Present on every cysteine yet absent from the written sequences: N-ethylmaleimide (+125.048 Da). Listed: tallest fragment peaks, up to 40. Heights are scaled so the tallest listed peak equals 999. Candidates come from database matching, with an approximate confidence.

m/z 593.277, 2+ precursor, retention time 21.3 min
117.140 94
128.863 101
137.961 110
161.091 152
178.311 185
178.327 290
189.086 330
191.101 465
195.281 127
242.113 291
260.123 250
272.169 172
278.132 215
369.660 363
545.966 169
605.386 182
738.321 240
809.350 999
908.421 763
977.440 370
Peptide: TGHNVNDAVSTA (strong)
Modifications: none; Share of listed intensity explained: 71%; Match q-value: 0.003; Peptide ends: one end was not made by the enzyme
Peaks accounted for: 161.091 is int(ST-28), 189.086 is int(ST), 191.101 is y2, 260.123 is y3-18, 278.132 is y3, 369.660 is b7^2, 738.321 is b7, 809.350 is b8, 908.421 is b9, 977.440 is b10-18

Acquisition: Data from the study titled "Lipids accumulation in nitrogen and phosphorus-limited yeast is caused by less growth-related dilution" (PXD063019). Species in the dataset: Yarrowia lipolytica and Rhodotorula toruloides. Recorded for this sample: strain: IFO0880; material: cells; method: label-free data-dependent acquisition, Orbitrap Fusion Lumos. The protein sample was treated with trypsin for digestion. Fragmentation by HCD.